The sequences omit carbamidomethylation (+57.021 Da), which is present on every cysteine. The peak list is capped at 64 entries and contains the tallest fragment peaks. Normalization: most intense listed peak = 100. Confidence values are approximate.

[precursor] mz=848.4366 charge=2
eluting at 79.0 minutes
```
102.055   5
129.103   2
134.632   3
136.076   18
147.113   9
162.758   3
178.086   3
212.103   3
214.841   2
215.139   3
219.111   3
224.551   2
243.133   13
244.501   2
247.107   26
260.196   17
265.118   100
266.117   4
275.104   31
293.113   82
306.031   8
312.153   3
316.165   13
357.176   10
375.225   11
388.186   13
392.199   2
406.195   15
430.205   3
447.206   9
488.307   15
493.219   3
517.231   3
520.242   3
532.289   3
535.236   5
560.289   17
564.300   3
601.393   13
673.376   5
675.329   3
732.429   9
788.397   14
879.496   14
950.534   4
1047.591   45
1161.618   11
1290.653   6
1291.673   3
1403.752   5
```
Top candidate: (ac)-SYLENPAFMLLDLK
Certainty: moderate, 80%
Measured neutral mass: 1694.859 Da
Peak identities:
a2: 265.118
b2: 293.113
y9: 1047.591
b2-H2O: 275.104
Y immonium: 136.076
internal PAFML: 560.289
y2: 260.196
b3: 406.195
y4: 488.307
y7: 879.496
y5: 601.393
internal LE: 243.133
b3-H2O: 388.186
internal PAF: 316.165
y10: 1161.618
y3: 375.225
internal LEN: 357.176
internal PAFM: 447.206
y1: 147.113
y6: 732.429
y11: 1290.653
y12: 1403.752
internal PAFMLL: 673.376
b4: 535.236
a1: 102.055
y8: 950.534
internal AF: 219.111
internal NP: 212.103
internal NPAF: 430.205
b4-H2O: 517.231
internal LE-CO: 215.139
internal YLEN: 520.242
y1-H2O: 129.103
internal FML: 392.199

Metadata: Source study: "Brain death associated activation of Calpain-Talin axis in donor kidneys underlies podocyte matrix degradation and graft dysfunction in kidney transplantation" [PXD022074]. The biological source of the sample is Homo sapiens. Sample conditions: run type: fraction series; material: kidney cortex biopsy, pooled; fraction: gel slice 13. The digest was prepared with trypsin. Instrument for these spectra: Q Exactive HF.